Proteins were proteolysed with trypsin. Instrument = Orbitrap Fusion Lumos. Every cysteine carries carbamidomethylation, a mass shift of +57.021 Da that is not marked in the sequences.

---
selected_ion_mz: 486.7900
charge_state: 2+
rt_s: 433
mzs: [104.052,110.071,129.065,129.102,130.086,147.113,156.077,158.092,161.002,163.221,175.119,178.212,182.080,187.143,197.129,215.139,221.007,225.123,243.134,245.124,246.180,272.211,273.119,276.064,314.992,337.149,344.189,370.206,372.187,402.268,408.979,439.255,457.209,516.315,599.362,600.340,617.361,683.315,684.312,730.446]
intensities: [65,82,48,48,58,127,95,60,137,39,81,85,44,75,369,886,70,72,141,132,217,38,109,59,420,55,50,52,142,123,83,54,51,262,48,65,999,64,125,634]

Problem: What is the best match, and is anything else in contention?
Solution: EIITNGVVK
Assignment confidence: confident, 99%

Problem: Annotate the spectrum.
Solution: 129.10 -> y1-H2O | 130.09 -> y1-NH3 | 147.11 -> y1 | 215.14 -> a2 | 225.12 -> b2-H2O | 243.13 -> b2 | 246.18 -> y2 | 273.12 -> int(TNG) | 370.21 -> int(NGVV) | 372.19 -> int(TNGV) | 402.27 -> y4 | 439.26 -> b4-H2O | 516.32 -> y5 | 600.34 -> y6-NH3 | 617.36 -> y6 | 730.45 -> y7